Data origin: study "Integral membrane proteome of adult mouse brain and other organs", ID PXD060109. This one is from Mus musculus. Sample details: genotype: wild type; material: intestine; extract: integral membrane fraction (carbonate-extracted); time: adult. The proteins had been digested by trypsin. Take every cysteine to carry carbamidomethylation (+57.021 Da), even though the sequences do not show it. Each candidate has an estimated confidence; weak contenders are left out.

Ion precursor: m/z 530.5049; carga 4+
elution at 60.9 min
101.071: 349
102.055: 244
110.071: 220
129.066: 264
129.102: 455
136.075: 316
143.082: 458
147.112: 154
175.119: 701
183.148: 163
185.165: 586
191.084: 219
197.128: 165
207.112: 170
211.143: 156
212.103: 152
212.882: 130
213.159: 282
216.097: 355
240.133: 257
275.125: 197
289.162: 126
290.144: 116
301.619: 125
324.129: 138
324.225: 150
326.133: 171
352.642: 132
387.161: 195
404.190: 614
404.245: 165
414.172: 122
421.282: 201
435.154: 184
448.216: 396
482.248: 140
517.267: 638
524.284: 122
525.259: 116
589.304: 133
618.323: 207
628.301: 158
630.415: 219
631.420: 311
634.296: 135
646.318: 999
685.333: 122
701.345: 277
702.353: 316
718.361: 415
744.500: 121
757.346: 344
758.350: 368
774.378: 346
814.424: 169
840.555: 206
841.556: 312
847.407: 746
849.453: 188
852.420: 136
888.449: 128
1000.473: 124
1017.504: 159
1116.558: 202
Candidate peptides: {"SMSELRPQHNSAYGLGTDR": "90%"}
PTMs: none | Backbone bonds with an ion: 6 of 18 | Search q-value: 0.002 | Precursor neutral mass: 2117.990 Da | Residues the ladder does not order: S1-E4, L5-S11, A12-Y13, G14-L15, G16-T17
Peak assignments: y1 = 175.119 | y2 = 290.144 | y4 = 448.216 | y6 = 618.323 | y8 = 852.420 | b4 = 435.154 | b11(2+) = 634.296 | y4-NH3(2+) = 216.097 | a2 = 191.084 | imm. Q = 101.071 | imm. E = 102.055 | imm. H = 110.071 | imm. Y = 136.075